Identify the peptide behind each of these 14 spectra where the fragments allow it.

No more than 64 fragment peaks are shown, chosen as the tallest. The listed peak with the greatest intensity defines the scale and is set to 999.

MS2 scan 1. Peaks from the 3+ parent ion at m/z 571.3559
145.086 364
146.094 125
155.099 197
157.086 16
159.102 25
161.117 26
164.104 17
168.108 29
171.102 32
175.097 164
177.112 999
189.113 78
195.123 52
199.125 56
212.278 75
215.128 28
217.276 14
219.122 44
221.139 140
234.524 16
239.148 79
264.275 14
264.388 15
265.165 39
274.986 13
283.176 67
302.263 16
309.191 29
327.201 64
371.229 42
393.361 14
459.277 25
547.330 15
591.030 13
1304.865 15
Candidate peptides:
* (ac)-KLSLVAAMLLLLSAAR (40%)
* K(ac)LSLVAAMLLLLSAAR (20%)
Peak identities, taking the likeliest candidate:
mz,ion
159.102,y3(2+)
177.112,b3-H2O(2+)
371.229,b3

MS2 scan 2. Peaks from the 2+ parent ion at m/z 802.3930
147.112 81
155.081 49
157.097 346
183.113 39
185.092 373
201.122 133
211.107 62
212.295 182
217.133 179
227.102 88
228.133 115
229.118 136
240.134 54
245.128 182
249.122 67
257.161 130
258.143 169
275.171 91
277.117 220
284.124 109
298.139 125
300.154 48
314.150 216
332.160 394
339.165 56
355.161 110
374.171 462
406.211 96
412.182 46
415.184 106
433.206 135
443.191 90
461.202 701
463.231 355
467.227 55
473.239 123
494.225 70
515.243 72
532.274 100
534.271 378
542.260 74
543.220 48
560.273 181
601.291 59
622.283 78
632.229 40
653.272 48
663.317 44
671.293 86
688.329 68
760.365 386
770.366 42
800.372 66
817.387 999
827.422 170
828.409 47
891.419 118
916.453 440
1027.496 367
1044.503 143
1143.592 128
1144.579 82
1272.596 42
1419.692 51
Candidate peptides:
* SPFEVQVGPEAGMQK (99%)
Formula: C70H110N18O23S
Monoisotopic mass: 1602.7712 Da
Backbone bonds with an ion: 13 of 14
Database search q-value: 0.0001
Source protein: Filamin-B (FLNB, O75369)
Peak identities:
mz,ion
147.112,y1
155.081,GP internal
157.097,a2
185.092,b2
201.122,EV-CO internal
211.107,EV-H2O internal
217.133,PF-CO internal
227.102,PE internal
228.133,VQ internal
229.118,EV internal
245.128,PF internal
249.122,FE-CO internal
257.161,y2-H2O
258.143,y2-NH3
275.171,y2
277.117,FE internal
284.124,GPE internal
298.139,PEA internal
314.150,b3-H2O
332.160,b3
355.161,GPEA internal
374.171,PFE internal
406.211,y3
433.206,a4
443.191,b4-H2O
461.202,b4
463.231,y4
473.239,PFEV internal
532.274,a5
534.271,y5
542.260,b5-H2O
560.273,b5
663.317,y6
688.329,b6
760.365,y7
770.366,b7-NH3
817.387,y8
916.453,y9
1027.496,y10-NH3
1044.503,y10
1143.592,y11
1419.692,y13

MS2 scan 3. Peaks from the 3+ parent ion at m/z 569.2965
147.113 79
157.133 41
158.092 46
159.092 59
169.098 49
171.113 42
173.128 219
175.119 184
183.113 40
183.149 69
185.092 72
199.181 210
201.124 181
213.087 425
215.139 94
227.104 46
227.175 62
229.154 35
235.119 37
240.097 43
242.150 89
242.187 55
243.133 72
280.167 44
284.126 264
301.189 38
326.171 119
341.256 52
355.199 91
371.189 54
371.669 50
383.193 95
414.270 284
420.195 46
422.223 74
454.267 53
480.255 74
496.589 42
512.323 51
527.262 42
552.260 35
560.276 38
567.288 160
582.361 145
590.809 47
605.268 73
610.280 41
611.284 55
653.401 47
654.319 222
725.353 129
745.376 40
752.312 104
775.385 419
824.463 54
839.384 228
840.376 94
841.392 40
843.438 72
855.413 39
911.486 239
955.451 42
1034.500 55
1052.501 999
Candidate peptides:
* VTPDLKPTEASSSAFR (99%)
Formula: C74H120N20O26
Monoisotopic mass: 1704.8683 Da
Backbone bonds with an ion: 9 of 15
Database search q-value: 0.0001
Source protein: Nuclear factor related to kappa-B-binding protein (NFRKB, Q6P4R8)
Peak identities:
mz,ion
158.092,y1-NH3
173.128,a2
175.119,y1
183.113,b2-H2O
201.124,b2
280.167,b3-H2O
326.171,PDL internal
454.267,PDLK internal
480.255,y4
567.288,y5
590.809,y11(2+)
654.319,y6
725.353,y7
955.451,y9
1034.500,y10-H2O
1052.501,y10

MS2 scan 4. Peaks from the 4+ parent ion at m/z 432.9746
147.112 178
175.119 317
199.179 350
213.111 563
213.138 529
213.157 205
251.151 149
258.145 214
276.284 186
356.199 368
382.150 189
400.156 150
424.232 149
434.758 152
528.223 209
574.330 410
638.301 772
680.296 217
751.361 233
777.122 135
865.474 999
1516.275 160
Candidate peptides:
* IHQEGDALPGHSKPSR (90%)
Formula: C73H117N25O24
Monoisotopic mass: 1727.8703 Da
Backbone bonds with an ion: 5 of 15
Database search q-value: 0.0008
Source protein: Lysine-rich nucleolar protein 1 (KNOP1, Q1ED39)
Peak identities:
mz,ion
175.119,y1
251.151,b2
356.199,y6(2+)
424.232,y8-H2O(2+)
574.330,y5
680.296,b6

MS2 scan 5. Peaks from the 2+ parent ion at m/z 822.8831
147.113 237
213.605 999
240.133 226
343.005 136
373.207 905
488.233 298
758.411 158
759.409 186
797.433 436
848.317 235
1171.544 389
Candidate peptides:
* ESEKSDGDPIVDPEK (90%)
Formula: C68H109N17O30
Monoisotopic mass: 1643.7526 Da
Backbone bonds with an ion: 5 of 14
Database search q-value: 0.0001
Source protein: SWI/SNF complex subunit SMARCC2 (SMARCC2, Q8TAQ2)
Peak identities:
mz,ion
147.113,y1
373.207,y3
488.233,y4
797.433,y7
848.317,b8
1171.544,y11

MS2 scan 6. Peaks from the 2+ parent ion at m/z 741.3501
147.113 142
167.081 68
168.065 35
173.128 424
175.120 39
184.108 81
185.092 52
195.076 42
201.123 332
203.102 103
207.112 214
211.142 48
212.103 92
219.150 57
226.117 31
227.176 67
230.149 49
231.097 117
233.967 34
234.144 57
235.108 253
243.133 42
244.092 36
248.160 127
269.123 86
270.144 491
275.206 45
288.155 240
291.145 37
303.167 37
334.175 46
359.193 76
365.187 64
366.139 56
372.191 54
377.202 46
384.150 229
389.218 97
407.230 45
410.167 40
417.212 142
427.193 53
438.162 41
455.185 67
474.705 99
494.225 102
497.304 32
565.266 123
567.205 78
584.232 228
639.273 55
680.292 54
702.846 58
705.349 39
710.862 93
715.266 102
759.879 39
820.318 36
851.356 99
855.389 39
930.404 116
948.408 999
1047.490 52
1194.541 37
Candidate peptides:
* SLSFVPGNDAEMSK (99%)
Formula: C63H100N16O23S
Monoisotopic mass: 1480.6868 Da
Backbone bonds with an ion: 11 of 13
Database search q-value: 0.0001
Source protein: AT-rich interactive domain-containing protein 1B (ARID1B, Q8NFD5)
Peak identities:
mz,ion
147.113,y1
173.128,a2
201.123,b2
207.112,SF-CO internal
234.144,y2
235.108,SF internal
269.123,PGN internal
270.144,b3-H2O
288.155,b3
334.175,SFV internal
365.187,y3
384.150,PGND internal
417.212,b4-H2O
455.185,PGNDA internal
474.705,y9(2+)
494.225,y4
565.266,y5
584.232,PGNDAE internal
680.292,y6
851.356,y8
930.404,y9-H2O
948.408,y9
1047.490,y10
1194.541,y11

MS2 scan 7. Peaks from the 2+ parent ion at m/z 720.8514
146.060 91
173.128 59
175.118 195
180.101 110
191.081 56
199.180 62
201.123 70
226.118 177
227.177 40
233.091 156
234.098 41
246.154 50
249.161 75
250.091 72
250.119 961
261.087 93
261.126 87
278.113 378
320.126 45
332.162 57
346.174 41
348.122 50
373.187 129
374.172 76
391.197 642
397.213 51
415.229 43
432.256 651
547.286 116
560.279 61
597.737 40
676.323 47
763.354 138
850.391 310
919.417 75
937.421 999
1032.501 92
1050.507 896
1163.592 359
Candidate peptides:
* NYLLSSSEDGTVR (99%)
Formula: C60H97N17O24
Monoisotopic mass: 1439.6892 Da
Backbone bonds with an ion: 9 of 12
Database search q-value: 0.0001
Source protein: Transcription initiation factor TFIID subunit 5 (TAF5, Q15542)
Peak identities:
mz,ion
173.128,LS-CO internal
175.118,y1
199.180,LL-CO internal
201.123,LS internal
227.177,LL internal
250.119,a2
261.087,b2-NH3
278.113,b2
373.187,b3-H2O
374.172,b3-NH3
391.197,b3
415.229,y4-NH3
432.256,y4
547.286,y5
676.323,y6
763.354,y7
850.391,y8
919.417,y9-H2O
937.421,y9
1032.501,y10-H2O
1050.507,y10
1163.592,y11

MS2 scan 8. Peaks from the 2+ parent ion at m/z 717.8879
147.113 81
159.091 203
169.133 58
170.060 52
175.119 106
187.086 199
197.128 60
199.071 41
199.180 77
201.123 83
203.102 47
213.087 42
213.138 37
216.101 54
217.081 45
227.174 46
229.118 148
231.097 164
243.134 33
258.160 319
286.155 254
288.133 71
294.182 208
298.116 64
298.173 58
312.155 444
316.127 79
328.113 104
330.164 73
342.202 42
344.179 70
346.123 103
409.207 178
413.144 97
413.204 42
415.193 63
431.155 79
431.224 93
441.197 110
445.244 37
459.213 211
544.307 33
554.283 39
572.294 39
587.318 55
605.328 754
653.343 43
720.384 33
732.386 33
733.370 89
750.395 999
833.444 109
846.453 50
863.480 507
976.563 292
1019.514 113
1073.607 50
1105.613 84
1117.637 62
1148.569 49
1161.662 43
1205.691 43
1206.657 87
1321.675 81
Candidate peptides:
* IDTEILPSLFMR (99%)
Formula: C65H107N15O19S
Monoisotopic mass: 1433.7588 Da
Backbone bonds with an ion: 8 of 11
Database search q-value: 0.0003
Source protein: Mediator of RNA polymerase II transcription subunit 16 (MED16, Q9Y2X0)
Peak identities:
mz,ion
175.119,y1
199.071,DT-H2O internal
199.180,IL-CO internal
201.123,a2
203.102,TE-CO internal
213.087,TE-H2O internal
217.081,DT internal
227.174,IL internal
229.118,b2
231.097,TE internal
243.134,EI internal
298.173,LPS internal
312.155,b3-H2O
328.113,DTE-H2O internal
330.164,b3
344.179,TEI internal
346.123,DTE internal
441.197,b4-H2O
445.244,PSLF internal
459.213,b4
544.307,y9-H2O(2+)
554.283,b5-H2O
572.294,b5
653.343,y5
732.386,y6-H2O
733.370,y6-NH3
750.395,y6
846.453,y7-NH3
863.480,y7
976.563,y8
1105.613,y9
1206.657,y10
1321.675,y11

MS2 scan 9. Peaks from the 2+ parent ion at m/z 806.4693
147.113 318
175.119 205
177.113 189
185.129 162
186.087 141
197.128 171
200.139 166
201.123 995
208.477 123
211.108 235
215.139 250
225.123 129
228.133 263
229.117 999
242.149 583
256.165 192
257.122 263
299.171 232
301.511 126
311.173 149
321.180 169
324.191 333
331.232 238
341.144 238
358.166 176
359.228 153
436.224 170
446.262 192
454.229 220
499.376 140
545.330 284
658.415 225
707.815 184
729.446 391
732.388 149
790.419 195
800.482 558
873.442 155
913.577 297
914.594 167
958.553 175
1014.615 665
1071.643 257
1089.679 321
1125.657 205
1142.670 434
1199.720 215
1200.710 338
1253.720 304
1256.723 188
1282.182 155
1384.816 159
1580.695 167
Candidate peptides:
* EVIQQTLAAIVDAIK (99%)
Formula: C72H126N18O23
Monoisotopic mass: 1610.9243 Da
Backbone bonds with an ion: 11 of 14
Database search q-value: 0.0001
Source protein: Ankyrin repeat domain-containing protein 11 (ANKRD11, Q6UB99)
Peak identities:
mz,ion
147.113,y1
185.129,LA internal
197.128,TL-H2O internal
201.123,a2
211.108,b2-H2O
215.139,TL internal
229.117,b2
242.149,IQ internal
256.165,LAA internal
257.122,QQ internal
324.191,b3-H2O
331.232,y3
446.262,y4
545.330,y5
658.415,y6
729.446,y7
800.482,y8
913.577,y9
1014.615,y10
1125.657,y11-NH3
1142.670,y11
1253.720,y12-NH3

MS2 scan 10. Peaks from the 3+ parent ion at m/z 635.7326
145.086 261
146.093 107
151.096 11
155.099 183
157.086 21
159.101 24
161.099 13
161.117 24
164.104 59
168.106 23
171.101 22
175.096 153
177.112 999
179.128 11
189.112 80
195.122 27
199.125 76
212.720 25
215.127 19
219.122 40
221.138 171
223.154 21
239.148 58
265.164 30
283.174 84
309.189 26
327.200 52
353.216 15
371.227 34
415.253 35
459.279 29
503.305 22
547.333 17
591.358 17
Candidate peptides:
* SGLITIVVLLGIAFVVYK (60%)
Peak identities:
mz,ion
353.216,b4-H2O
371.227,b4

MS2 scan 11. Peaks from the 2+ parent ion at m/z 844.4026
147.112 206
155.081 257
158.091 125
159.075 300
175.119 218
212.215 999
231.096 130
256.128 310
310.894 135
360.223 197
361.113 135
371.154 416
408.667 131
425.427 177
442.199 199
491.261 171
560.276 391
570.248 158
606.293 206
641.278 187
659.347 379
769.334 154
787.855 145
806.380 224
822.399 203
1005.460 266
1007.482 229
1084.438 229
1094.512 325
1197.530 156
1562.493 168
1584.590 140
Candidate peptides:
* IPGTDAQAQAEDMNVK (90%)
Formula: C69H114N20O27S
Monoisotopic mass: 1686.7883 Da
Backbone bonds with an ion: 6 of 15
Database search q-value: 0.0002
Source protein: Mitotic deacetylase-associated SANT domain protein (MIDEAS, Q6PJG2)
Peak identities:
mz,ion
147.112,y1
256.128,PGT internal
360.223,y3
361.113,DMN internal
371.154,PGTD internal
491.261,y4
570.248,PGTDAQ internal
606.293,y5
787.855,y15(2+)
1005.460,y9
1197.530,b12

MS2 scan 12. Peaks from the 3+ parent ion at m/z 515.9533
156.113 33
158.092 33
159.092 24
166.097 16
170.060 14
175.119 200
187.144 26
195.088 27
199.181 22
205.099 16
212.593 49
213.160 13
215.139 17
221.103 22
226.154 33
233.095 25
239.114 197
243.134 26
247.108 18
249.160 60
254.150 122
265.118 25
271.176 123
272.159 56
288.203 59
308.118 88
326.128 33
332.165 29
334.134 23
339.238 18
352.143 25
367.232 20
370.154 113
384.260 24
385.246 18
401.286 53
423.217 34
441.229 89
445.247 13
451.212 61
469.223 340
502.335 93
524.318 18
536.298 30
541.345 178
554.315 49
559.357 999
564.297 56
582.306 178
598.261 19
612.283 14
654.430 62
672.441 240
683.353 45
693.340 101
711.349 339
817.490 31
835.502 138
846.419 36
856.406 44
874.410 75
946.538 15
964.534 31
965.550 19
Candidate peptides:
* HTMVIEYIGTIIR (99%)
Formula: C70H116N18O19S
Monoisotopic mass: 1544.8385 Da
Backbone bonds with an ion: 11 of 12
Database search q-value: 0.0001
Peak identities:
mz,ion
158.092,y1-NH3
175.119,y1
187.144,TI-CO internal
205.099,TM-CO internal
213.160,VI internal
215.139,TI internal
221.103,b2-H2O
233.095,TM internal
239.114,b2
243.134,IE internal
254.150,IGT-H2O internal
271.176,y2-NH3
272.159,IGT internal
288.203,y2
332.165,TMV internal
352.143,b3-H2O
370.154,b3
384.260,y3-NH3
385.246,IGTI internal
401.286,y3
441.229,a4
445.247,TMVI internal
451.212,b4-H2O
469.223,b4
502.335,y4
541.345,y5-H2O
554.315,a5
559.357,y5
564.297,b5-H2O
582.306,b5
654.430,y6-H2O
672.441,y6
683.353,a6
693.340,b6-H2O
711.349,b6
817.490,y7-H2O
835.502,y7
846.419,a7
856.406,b7-H2O
874.410,b7
946.538,y8-H2O

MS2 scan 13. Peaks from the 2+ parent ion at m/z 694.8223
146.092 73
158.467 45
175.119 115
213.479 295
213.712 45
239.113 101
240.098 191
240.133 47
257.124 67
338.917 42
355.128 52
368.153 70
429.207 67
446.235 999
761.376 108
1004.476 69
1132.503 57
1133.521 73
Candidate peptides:
* QQQQDSIDPSSR (90%)
Formula: C54H89N19O24
Monoisotopic mass: 1387.6328 Da
Backbone bonds with an ion: 4 of 11
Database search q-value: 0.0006
Source protein: Histone-lysine N-methyltransferase 2C (KMT2C, Q8NEZ4)
Peak identities:
mz,ion
175.119,y1
239.113,b2-H2O
240.098,b2-NH3
257.124,b2
368.153,b3-NH3
429.207,y4-NH3
446.235,y4
761.376,y7

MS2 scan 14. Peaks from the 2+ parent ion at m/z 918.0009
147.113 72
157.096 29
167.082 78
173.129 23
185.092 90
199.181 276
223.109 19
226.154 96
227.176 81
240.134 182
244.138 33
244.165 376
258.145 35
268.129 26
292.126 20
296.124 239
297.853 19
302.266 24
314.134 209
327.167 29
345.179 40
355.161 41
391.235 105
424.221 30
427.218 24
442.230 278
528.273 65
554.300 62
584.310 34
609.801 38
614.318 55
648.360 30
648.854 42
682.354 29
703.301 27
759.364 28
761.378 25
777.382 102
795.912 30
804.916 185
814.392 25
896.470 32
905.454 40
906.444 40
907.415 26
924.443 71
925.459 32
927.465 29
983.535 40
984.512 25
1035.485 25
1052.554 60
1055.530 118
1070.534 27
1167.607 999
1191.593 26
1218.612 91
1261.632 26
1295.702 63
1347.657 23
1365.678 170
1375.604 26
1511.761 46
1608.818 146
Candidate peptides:
* IIPSEKPSSTLQYFPK (99%)
Formula: C86H135N19O25
Monoisotopic mass: 1833.9877 Da
Backbone bonds with an ion: 12 of 15
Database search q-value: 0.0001
Source protein: B-cell CLL/lymphoma 9-like protein (BCL9L, Q86UU0)
Peak identities:
mz,ion
147.113,y1
157.096,PS-CO internal
167.082,PS-H2O internal
185.092,PS internal
199.181,a2
226.154,y2-H2O
227.176,b2
240.134,EK-H2O internal
244.165,y2
258.145,EK internal
296.124,PSE-H2O internal
314.134,PSE internal
327.167,SEK-H2O internal
345.179,SEK internal
391.235,y3
427.218,IPSE internal
442.230,PSEK internal
554.300,y4
584.310,y10(2+)
614.318,PSSTLQ internal
648.360,y11(2+)
682.354,y5
795.912,y14-H2O(2+)
804.916,y14(2+)
896.470,y7
983.535,y8
1052.554,y9-H2O
1070.534,y9
1167.607,y10
1295.702,y11
1511.761,y13
1608.818,y14

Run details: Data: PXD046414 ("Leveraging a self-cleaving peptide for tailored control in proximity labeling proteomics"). Biological source: Homo sapiens. Protein digestion was performed with trypsin. Run on Q Exactive HF. Where isotope peaks gave a fragment's charge, it was converted to its singly charged m/z.